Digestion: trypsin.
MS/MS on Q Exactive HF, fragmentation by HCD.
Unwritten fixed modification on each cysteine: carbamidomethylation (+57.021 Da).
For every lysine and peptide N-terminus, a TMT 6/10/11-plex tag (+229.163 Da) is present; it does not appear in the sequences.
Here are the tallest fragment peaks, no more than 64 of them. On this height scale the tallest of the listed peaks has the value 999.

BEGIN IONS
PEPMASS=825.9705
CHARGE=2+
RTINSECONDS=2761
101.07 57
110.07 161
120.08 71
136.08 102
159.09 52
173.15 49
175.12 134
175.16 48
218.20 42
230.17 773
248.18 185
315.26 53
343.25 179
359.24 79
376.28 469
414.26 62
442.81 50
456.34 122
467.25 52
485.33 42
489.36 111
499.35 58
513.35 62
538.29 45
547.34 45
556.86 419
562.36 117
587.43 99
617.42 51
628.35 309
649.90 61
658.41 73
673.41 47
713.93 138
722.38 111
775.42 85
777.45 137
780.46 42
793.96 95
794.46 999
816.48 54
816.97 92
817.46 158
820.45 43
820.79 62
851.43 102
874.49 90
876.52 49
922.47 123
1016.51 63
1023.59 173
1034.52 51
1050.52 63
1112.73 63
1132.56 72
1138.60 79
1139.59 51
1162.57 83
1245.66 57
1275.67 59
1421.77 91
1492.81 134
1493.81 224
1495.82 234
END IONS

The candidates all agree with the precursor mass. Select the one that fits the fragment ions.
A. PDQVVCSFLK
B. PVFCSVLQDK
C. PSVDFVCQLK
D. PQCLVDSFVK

Answer: C, PSVDFVCQLK. The number of matched b and y ions is 4 for A, 2 for B, 14 for C and 2 for D.

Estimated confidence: firm
Fragment annotation: y1 at 376.28, y2 at 489.36, y3 at 617.42, y4 at 777.45, y5 at 876.52, y6 at 1023.59, y7 at 1138.60, b2 at 414.26, b4 at 628.35, b5 at 775.42, b6 at 874.49, b7 at 1034.52, b8 at 1162.57, b9 at 1275.67, b7-H2O at 1016.51, a3 at 485.33, prec-H2O++ at 816.97, prec-NH3++ at 817.46, immonium Q at 101.07, immonium F at 120.08, cleaved tag at 230.17